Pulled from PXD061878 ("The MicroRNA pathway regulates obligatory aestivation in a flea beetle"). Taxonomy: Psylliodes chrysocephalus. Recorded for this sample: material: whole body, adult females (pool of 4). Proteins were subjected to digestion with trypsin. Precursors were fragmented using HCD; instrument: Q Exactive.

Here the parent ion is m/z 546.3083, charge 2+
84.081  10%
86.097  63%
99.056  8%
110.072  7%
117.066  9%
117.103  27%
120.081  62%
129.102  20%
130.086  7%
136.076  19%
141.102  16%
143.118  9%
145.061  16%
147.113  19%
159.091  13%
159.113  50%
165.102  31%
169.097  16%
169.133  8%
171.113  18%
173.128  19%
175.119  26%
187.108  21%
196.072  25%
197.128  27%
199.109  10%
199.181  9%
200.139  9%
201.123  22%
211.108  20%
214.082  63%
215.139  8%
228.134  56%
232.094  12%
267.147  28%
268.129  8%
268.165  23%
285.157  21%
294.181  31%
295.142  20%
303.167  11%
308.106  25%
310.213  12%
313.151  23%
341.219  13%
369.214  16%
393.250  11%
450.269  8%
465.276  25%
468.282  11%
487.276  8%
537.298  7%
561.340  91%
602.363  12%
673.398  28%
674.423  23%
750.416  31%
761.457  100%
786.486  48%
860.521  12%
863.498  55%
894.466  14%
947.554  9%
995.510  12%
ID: GSSVSLPAVFK
Confidence in the match: 99%
Modifications: none; Chemical formula: C50H82N12O15; Theoretical neutral mass: 1090.6023 Da; Mass error: -0.2 ppm; Explained intensity: 44%; Bond coverage: 8 of 10; From protein: Large ribosomal subunit protein uL4 C-terminal domain-containing protein (PSYICH_LOCUS5565, A0A9P0CRF0); Measured neutral mass: 1090.602 Da
Fragment annotation: 761.457 (y(7)), 561.340 (y(5)), 214.082 (b(3)-H2O), 86.097 (L/I immonium), 120.081 (F immonium), 294.181 (y(2)), 465.276 (y(9)-H2O++), 313.151 (b(4)-H2O), 268.165 (PAV internal), 674.423 (y(6)), 129.102 (y(1)-H2O), 147.113 (y(1)), 145.061 (b(2)), 369.214 (SLPA internal), 232.094 (b(3)), 860.521 (y(8)), 393.250 (y(3)), 84.081 (K-NH3 immonium), 117.066 (a(2)), 947.554 (y(9)), 537.298 (parent-H2O++), 130.086 (y(1)-NH3)